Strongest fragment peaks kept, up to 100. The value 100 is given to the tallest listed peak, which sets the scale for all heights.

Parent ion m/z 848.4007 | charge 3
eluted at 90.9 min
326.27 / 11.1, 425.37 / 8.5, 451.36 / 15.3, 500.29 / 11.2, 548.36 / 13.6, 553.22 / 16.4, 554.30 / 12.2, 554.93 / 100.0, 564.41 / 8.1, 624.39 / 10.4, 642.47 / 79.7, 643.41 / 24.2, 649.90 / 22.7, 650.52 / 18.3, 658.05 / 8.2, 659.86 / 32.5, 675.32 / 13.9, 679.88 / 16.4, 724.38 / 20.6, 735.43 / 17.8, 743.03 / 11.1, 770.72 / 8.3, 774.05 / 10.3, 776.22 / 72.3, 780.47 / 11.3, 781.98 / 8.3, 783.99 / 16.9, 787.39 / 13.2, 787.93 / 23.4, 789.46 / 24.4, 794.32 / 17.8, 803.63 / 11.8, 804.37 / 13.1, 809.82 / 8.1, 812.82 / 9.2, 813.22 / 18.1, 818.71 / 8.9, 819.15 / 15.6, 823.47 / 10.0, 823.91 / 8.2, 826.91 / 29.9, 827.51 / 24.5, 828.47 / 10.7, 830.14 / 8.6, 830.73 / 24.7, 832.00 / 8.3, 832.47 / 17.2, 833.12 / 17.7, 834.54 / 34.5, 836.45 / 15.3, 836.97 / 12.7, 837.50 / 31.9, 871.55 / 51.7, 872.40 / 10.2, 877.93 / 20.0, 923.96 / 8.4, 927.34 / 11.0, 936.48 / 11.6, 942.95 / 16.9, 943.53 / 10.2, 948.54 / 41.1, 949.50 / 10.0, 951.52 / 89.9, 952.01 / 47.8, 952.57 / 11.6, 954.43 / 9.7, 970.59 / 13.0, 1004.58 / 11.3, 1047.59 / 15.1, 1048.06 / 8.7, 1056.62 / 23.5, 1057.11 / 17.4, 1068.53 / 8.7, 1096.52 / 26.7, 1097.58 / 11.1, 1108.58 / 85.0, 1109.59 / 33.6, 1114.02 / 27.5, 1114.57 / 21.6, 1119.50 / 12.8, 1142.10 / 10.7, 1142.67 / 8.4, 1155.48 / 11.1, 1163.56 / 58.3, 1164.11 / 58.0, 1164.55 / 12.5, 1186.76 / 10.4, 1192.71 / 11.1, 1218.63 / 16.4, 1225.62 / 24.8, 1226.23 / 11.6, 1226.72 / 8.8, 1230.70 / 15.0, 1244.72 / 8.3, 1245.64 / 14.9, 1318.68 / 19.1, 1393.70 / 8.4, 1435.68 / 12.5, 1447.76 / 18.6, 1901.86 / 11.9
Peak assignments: 642.47 y(6); 789.46 y(7) +M(ox); 936.48 y(8) +F; 1096.52 y(9) +C(cam); 1225.62 y(10) +E; 1435.68 y(12) +PI; 735.43 b(4); 834.54 b(5) +V; 948.54 b(6) +N; 1108.58 b(7) +C(cam); 554.93 b(7)(2+); 1318.68 b(9) +PI; 659.86 b(9)(2+); 1447.76 b(10) +E; 724.38 b(10)(2+); 804.37 b(11)(2+) +C(cam); 877.93 b(12)(2+) +F; 1901.86 b(13) +M(ox); 951.52 b(13)(2+); 1056.62 b(15)(2+) +PL; 1114.02 b(16)(2+) +D; 1163.56 b(17)(2+) +V; 624.39 y(6)-H2O; 1047.59 b(15)-H2O(2+); 1218.63 b(18)-H2O(2+); 643.41 y(6)+i; 949.50 b(6)+i; 1097.58 y(9)+i; 1109.59 b(7)+i
Best match: (tmtpro)-TNTNVNC(cam)PIEC(cam)FM(ox)PLDVQA
Chance of being right: 99%
Modified residues: a TMTpro tag on the N-terminus, carbamidomethylation on C7, carbamidomethylation on C11 and oxidation on M13; Molecular formula: C101[13C]7H172N26[15N]2O36S3; Intensity explained: 45%; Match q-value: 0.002; Protein: Fibronectin (FN1, P02751); Species: Homo sapiens; Measured neutral mass: 2542.180 Da; Specificity: one end was not made by the enzyme; Order not fixed by the main ion series: T1-N4, P8-I9, P14-L15, Q18-A19

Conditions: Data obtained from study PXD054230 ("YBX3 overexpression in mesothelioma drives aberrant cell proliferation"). The sample originates from Homo sapiens. Experimental condition: material: cultured cells; extract: OOPS interface (RNA-bound proteins); mixed conditions: mesothelioma patient-derived cell lines 7T, 8T, 13T and healthy primary control cells. Digestion protease: trypsin. Mass spectrometer Orbitrap Fusion Lumos, fragmentation CID. Expect fragment mass errors of up to 0.5 m/z.